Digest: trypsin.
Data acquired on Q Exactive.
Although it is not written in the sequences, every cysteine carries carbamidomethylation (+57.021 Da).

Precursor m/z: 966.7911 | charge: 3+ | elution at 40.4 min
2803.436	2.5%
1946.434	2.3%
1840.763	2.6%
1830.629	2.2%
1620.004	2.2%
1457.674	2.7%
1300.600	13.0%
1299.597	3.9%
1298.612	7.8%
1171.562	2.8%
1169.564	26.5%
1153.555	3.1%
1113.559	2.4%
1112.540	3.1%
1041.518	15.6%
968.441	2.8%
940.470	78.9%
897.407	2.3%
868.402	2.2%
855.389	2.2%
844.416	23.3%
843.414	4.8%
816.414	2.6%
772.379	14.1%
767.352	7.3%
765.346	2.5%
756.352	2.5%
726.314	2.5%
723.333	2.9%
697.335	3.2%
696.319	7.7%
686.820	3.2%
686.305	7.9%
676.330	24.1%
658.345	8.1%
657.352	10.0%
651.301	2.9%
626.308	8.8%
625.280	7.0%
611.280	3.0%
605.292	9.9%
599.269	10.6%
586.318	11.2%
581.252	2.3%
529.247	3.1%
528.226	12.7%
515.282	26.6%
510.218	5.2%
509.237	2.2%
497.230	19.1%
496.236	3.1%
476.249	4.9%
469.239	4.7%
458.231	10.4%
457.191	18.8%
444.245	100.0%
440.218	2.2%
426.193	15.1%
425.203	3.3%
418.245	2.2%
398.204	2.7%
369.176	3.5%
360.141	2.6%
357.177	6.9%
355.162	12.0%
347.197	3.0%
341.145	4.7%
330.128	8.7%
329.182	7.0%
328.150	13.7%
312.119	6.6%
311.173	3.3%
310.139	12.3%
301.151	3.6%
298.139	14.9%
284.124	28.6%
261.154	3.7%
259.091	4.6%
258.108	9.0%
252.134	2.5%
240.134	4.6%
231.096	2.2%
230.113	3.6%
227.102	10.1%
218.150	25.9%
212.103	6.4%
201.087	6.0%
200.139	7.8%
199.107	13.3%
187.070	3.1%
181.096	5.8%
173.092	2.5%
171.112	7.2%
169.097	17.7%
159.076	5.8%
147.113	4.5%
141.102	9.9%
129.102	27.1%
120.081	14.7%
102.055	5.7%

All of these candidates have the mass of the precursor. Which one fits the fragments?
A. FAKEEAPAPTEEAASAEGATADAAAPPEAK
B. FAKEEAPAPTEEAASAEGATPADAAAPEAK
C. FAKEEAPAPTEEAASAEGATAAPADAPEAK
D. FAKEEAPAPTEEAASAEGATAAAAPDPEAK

B, i.e. FAKEEAPAPTEEAASAEGATPADAAAPEAK. Number of matched b and y ions: 16 for A, 22 for B, 17 for C and 16 for D.

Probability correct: 0.99
Fragment annotation: immonium E at 102.055, immonium F at 120.081, y1-H2O at 129.102, AP-CO internal at 141.102, y1 at 147.113, AS internal at 159.076, AP internal at 169.097, PT-CO internal at 171.112, AT internal at 173.092, PT-H2O internal at 181.096, EG internal at 187.070, PT internal at 199.107, y2-H2O at 200.139, EA internal at 201.087, y2 at 218.150, PE internal at 227.102, b4-NH3²⁺ at 230.113, TE internal at 231.096, APA internal at 240.134, AEG internal at 258.108, EE internal at 259.091, PAD internal at 284.124, EAP internal at 298.139, AASA internal at 301.151, PTE-H2O internal at 310.139, AAAP internal at 311.173, EEA-H2O internal at 312.119, PTE internal at 328.150, y7²⁺ at 329.182, EEA internal at 330.128, y3 at 347.197, PADA internal at 355.162, TEE internal at 360.141, EAPA internal at 369.176, y4 at 444.245, PTEE internal at 457.191, b4-H2O at 458.231, b4 at 476.249, PAPTE internal at 496.236, PADAAA internal at 497.230, y5 at 515.282, PTEEA internal at 528.226, y6 at 586.318, PTEEAA internal at 599.269, b5 at 605.292, PAPTEE internal at 625.280, y7 at 657.352, b6 at 676.330, b7-NH3 at 756.352, b15²⁺ at 765.346, y8 at 772.379, y9 at 843.414, b8 at 844.416, y19-H2O²⁺ at 855.389, y10 at 940.470, y11 at 1041.518, y12 at 1112.540, b11-H2O at 1153.555, y13 at 1169.564, b11 at 1171.562, y14 at 1298.612, b12 at 1300.600